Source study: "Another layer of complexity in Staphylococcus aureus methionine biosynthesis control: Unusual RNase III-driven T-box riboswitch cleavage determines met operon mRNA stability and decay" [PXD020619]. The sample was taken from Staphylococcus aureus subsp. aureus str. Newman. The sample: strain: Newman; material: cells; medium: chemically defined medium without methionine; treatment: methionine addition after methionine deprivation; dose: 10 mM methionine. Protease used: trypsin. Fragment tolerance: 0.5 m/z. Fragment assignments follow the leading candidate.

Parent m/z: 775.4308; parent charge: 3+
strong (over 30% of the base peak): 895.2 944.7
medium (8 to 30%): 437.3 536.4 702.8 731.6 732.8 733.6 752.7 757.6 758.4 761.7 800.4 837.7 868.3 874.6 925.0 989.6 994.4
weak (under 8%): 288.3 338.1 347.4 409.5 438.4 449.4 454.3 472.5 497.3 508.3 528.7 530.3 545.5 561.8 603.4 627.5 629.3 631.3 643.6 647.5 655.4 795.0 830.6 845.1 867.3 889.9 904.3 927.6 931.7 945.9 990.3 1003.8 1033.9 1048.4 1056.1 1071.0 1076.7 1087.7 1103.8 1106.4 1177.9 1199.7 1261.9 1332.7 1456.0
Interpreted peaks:
347.4	y3
437.3	b4
438.4	b4 13C
536.4	b5
731.6	b7-NH3
761.7	y7
837.7	y17++
874.6	y8
895.2	y18++
927.6	y9-H2O
944.7	y19++
989.6	b20++
994.4	y20++
1103.8	y11
1261.9	y13
1332.7	y14
Top hit: (-17.03)-QIIVVDPMLATGASAIEAITSLK, 99%
Chemical formula: C104H178N24O33S; Monoisotopic mass: 2323.2709 Da; Precursor error: -0.1 ppm; Share of listed intensity explained: 52%; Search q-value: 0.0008; Protein: Uracil phosphoribosyltransferase (upp, A6QIV6); Location: 126-148; Measured neutral mass: 2323.271 Da; Residues the ladder does not order: Q1-I3, P7-L9, T11-G12, A13-A15, E17-T20, S21-K23